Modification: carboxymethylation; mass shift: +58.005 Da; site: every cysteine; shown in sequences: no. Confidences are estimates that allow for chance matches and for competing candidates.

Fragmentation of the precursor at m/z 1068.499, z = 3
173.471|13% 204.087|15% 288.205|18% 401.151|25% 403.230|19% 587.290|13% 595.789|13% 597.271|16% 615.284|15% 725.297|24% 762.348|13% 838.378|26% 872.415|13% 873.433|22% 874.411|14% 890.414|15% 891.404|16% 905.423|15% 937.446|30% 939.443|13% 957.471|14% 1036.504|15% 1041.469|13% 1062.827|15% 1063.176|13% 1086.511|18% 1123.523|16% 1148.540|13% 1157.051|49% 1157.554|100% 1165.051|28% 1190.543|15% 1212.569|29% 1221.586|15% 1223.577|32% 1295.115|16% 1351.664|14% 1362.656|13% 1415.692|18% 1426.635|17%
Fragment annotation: y6 725.30, y7 +L 838.38, y8 +V 937.45, y9 +V 1036.50, y10 +S 1123.52, y13 +SDT 1426.64, b7 905.42, b9^2 +RE 595.79, y13-CH4SO 1362.66, precursor-NH3^3 1062.83
Sequences that fit:
1. QLYEEEIREMQSQISDTSVVLSM(ox)DNSR [0.90]
Formula: C131H215N37O52S2 | Explained intensity: 23% | Measured neutral mass: 3202.475 Da

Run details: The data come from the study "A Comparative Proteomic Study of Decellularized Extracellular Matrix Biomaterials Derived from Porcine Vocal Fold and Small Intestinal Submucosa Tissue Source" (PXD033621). The sample is from Sus scrofa. Recorded for this sample: material: vocal fold; treatment: decellularized. enzyme=trypsin. Instrument = Orbitrap Fusion.